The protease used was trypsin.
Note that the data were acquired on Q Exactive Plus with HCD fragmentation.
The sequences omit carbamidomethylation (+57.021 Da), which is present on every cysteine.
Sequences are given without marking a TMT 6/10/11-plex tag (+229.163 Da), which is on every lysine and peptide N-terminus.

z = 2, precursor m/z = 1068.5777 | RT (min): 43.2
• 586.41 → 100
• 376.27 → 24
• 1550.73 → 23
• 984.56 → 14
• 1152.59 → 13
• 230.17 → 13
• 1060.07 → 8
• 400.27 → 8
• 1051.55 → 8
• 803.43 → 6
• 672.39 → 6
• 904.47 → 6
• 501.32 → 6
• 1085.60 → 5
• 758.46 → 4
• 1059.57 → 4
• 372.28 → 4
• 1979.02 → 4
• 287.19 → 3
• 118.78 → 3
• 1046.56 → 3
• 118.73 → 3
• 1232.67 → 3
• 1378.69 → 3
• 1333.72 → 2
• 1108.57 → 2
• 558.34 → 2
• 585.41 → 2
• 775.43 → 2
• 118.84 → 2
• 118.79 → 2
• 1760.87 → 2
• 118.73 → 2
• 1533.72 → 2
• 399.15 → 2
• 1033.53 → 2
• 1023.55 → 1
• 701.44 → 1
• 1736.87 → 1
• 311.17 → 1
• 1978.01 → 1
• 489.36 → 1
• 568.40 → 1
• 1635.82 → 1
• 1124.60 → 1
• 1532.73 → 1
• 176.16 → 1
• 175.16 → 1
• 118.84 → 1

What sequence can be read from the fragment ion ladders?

The precursor at m/z 1068.5777, charge 2+, has a neutral mass of 2135.141 Da.

y series from the C-terminal end, starting value H2O + H+ (19.018):
y1 376.27: +357.25 = K(+229.16)
y2 489.36: +113.09 = L/I
y3 586.41: +97.05 = P
y4 701.44: +115.03 = D
y5 758.46: +57.02 = G
y7 984.56: +226.10 = possibly E + P
y8 1085.60: +101.04 = T
y9 1232.67: +147.07 = F
y10 1333.72: +101.05 = T
y? 1635.82: +302.10 = unidentified residues
y? 1736.87: +101.05 = T
Intact peptide (MH+) less the final y ion: 399.28 = possibly A + V, or G + L/I, after taking off the terminal +229.16

b ions: N-terminus first, starting mass one proton (1.007):
b1 287.19: +286.18 = G with the terminal +229.16
b2 400.27: +113.08 = L/I
b3 501.32: +101.05 = T
b4 558.34: +57.02 = G
b5 672.39: +114.05 = N
b6 803.43: +131.04 = M
b7 904.47: +101.04 = T
b8 1051.55: +147.08 = F
b9 1152.59: +101.04 = T
b11 1378.69: +226.10 = possibly E + P
b13 1550.73: +172.04 = possibly D + G
b15 1760.87: +210.14 = possibly L/I + P
Remainder from the last b ion to MH+ minus water: 357.27 = K(+229.16)

These steps get as far as GLTGNMTFT[226.10]GDPLK, leaving the gaps open. Each L may be isoleucine.

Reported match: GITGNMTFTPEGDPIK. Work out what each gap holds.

226.10 Da is PE, whose residues add up to 226.095.
Calculated mass 2135.134 Da; observed 2135.141 Da.

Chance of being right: 99%
Fragment ions: y1 (376.27), y2 (489.36), y3 (586.41), y4 (701.44), y5 (758.46), y7 (984.56), y8 (1085.60), y9 (1232.67), y10 (1333.72), y13 (1635.82), y14 (1736.87), b1 (287.19), b2 (400.27), b3 (501.32), b4 (558.34), b5 (672.39), b6 (803.43), b7 (904.47), b8 (1051.55), b9 (1152.59), b11 (1378.69), b13 (1550.73), b15 (1760.87), y3-18 (568.40), b8-18 (1033.53), b13-18 (1532.73), b13-17 (1533.72), a2 (372.28), a6 (775.43), a8 (1023.55), a9 (1124.60), precursor-18^2 (1059.57), precursor-17^2 (1060.07), int(PEGD) (399.15), cleaved tag (230.17)